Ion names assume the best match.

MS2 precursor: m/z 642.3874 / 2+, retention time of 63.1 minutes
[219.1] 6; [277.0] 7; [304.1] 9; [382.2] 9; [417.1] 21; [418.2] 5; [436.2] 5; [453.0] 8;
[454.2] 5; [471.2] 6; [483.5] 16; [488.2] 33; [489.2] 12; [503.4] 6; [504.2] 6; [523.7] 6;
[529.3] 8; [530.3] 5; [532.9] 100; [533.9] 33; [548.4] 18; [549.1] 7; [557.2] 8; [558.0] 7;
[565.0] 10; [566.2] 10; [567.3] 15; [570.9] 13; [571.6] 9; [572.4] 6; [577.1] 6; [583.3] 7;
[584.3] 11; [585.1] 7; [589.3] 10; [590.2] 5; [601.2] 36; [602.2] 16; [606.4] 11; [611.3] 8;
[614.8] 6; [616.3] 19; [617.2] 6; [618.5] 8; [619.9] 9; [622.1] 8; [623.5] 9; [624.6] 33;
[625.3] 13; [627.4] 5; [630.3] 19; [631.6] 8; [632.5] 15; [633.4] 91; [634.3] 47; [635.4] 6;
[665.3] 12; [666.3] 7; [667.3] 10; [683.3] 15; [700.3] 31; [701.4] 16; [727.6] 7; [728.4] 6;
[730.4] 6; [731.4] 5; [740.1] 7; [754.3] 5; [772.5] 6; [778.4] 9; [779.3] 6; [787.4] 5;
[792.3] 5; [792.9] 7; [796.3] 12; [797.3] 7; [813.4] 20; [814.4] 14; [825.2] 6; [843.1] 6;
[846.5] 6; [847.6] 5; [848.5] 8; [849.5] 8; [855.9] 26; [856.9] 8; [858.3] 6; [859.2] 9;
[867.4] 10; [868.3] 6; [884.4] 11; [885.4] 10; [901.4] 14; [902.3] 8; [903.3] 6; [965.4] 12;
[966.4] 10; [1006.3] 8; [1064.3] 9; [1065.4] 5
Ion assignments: y2 +ER = 304.1; y3 +L = 417.1; y4 +A = 488.2; y5 +L = 601.2; y6 +V = 700.3; y7 +L = 813.4; y8 +A = 884.4; y10++ +TQ = 557.2; b6 = 584.3; b7 +V = 683.3; b8 +L = 796.3; b9 +A = 867.4; y5-H2O = 583.3; b4-H2O = 382.2; b6-NH3 = 567.3; b7-H2O = 665.3; b8-H2O = 778.4; b9-H2O = 849.5; prec-H2O++ = 633.4; y3 13C = 418.2; y4 13C = 489.2; y5 13C = 602.2; y6 13C = 701.4; b8 13C = 797.3; b9 13C = 868.3
Best hit: LGTQALVLALER
Probability correct: 0.99
PTMs: none
Intensity explained: 35%
Bond coverage: 8 of 11
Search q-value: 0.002
Observed mass: 1282.760 Da
Order taken from the database: L1-G2, T3-Q4, E11-R12

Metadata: The peptides come from proteins digested with trypsin. Fragmentation = CID. The fragment scans are low resolution (about ±0.5 m/z).